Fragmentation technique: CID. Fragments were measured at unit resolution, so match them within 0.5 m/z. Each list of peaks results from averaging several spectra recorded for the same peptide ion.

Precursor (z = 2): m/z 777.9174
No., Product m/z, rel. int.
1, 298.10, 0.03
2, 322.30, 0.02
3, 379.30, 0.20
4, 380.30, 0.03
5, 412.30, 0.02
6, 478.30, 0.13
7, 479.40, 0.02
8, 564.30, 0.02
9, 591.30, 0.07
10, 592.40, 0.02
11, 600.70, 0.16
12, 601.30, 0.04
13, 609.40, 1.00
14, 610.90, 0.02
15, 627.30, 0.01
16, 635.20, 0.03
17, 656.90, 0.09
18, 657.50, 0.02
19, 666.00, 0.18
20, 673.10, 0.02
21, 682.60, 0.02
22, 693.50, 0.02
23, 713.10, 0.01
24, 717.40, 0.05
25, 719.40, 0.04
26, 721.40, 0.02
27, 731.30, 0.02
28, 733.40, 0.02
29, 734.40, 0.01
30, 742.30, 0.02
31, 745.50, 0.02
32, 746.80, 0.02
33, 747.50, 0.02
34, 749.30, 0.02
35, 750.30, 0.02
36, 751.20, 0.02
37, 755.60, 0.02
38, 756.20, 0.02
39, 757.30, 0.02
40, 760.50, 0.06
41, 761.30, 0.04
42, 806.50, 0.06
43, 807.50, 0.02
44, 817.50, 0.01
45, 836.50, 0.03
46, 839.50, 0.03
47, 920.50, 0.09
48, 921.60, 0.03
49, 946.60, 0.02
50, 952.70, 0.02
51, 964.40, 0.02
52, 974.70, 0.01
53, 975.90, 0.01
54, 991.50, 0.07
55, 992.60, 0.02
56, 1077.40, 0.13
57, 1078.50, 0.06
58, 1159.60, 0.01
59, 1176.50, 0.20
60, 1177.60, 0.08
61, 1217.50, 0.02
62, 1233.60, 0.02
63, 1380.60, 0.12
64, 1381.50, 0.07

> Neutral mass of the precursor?
1553.820 Da, the result of (m/z minus 1.00728) times 2.

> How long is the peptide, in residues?
Its length is 14 residues.

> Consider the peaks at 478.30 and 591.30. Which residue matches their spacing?
They sit 113.00 apart, and that matches leucine or isoleucine (L/I) (residue mass 113.08).

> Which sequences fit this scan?
Q[-17.0265]ILPEANSQIVGFR
Certainty: 99%
Also possible: none

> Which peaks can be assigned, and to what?
609.40 [y11^2]; 1176.50 [b11]; 379.30 [y3]; 666.00 [y12^2]; 600.70 [y11-18^2 or y11-17^2]; 1077.40 [b10]; 478.30 [y4]; 1380.60 [b13]; 656.90 [y12-18^2]; 920.50 [y8]; 1177.60 [b11 M+1]; 591.30 [y5]; 1381.50 [b13 M+1]; 991.50 [y9]; 806.50 [y7]; 1078.50 [b10 M+1]; 719.40 [y6]; 921.60 [y8 M+1]; 836.50 [b8]; 635.20 [b6]; 380.30 [y3 M+1]; 946.60 [b9-18]; 479.40 [y4 M+1]; 992.60 [y9 M+1]; 749.30 [b7]; 964.40 [b9]; 731.30 [b7-18]; 807.50 [y7 M+1]; 592.40 [y5 M+1]

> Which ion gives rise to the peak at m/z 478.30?
The peak at m/z 478.30 is the ion y4, which here means the last 4 residues (VGFR), charge 1+.

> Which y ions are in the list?
y3, y4, y5, y6, y7, y8, y9, y11 and y12.

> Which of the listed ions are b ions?
b6, b7, b8, b9, b10, b11 and b13.